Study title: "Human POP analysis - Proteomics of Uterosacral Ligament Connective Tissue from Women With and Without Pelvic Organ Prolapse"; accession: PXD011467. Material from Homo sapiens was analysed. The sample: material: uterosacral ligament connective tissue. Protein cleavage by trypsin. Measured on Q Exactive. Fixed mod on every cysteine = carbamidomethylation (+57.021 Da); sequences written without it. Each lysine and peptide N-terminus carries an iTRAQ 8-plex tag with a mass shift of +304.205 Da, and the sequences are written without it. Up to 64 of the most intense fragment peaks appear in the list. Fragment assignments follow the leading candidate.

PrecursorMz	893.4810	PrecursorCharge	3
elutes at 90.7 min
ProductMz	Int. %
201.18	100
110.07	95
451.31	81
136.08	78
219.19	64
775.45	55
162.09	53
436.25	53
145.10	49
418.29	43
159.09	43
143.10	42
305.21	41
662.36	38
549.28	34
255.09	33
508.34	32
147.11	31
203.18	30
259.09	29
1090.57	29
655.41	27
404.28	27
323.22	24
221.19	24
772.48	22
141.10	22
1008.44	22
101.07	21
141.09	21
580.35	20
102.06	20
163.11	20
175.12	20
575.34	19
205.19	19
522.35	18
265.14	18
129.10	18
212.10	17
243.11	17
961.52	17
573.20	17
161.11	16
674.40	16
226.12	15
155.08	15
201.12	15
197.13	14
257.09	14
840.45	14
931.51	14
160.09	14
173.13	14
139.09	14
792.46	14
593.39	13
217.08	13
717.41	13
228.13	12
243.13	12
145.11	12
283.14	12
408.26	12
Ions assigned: 101.07 Imm-Q; 102.06 Imm-E; 110.07 Imm-H; 159.09 Imm-W; 305.21 intact tag; 451.31 y(1); 508.34 y(2); 549.28 b(2); 655.41 y(3); 662.36 b(3); 775.45 b(4); 792.46 y(4); 961.52 b(5); 1090.57 b(6)
Ranking:
* EDLIWELLNQAQEHFGK: 0.99
Elemental formula: C108[13C]14H188N30[15N]2O35
Calculated mass: 2677.4325 Da
Error: -4.2 ppm
Explained intensity: 30%
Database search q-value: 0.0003
Protein: Serotransferrin (TF, P02787)
Protein's organism: Homo sapiens
Residues the ladder does not order: E1-D2, L7-E13